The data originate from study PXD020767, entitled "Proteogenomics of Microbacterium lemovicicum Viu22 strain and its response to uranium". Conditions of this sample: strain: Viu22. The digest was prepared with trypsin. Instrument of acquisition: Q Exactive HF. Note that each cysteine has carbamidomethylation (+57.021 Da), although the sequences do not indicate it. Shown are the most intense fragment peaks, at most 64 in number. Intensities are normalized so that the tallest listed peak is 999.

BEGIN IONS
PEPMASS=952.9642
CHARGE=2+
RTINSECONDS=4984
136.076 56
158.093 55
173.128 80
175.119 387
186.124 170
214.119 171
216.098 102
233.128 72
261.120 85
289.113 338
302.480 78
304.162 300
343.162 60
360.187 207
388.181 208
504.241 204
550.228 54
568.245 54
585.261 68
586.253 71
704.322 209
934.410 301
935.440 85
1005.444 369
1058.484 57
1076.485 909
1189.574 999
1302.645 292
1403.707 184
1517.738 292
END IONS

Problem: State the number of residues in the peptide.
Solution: The peptide has 18 residues.

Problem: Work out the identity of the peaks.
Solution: 175.119 is y1, 304.162 is y2, 504.241 is y4, 704.322 is y6, 934.410 is y8, 1005.444 is y9, 1076.485 is y10, 1189.574 is y11, 1302.645 is y12, 1403.707 is y13, 1517.738 is y14, 289.113 is b3, 388.181 is b4, 158.093 is y1-NH3, 1058.484 is y10-H2O, 585.261 is b6-H2O, 586.253 is b6-NH3, 261.120 is a3, 360.187 is a4, 186.124 is int NV-CO, 214.119 is int NV, 216.098 is int NT

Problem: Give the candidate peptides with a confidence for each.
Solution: {"SSNVNTIIAATEAEAEER": "very strong"}

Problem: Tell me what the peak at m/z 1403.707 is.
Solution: The ion y13 gives the peak at m/z 1403.707; it corresponds to the last 13 residues (TIIAATEAEAEER), charge 1+.

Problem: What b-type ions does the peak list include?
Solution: b3 and b4.

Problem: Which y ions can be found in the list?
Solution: y1, y2, y4, y6, y8, y9, y10, y11, y12, y13 and y14.

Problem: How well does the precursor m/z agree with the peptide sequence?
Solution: Calculated m/z: 952.9634; error: +0.8 ppm.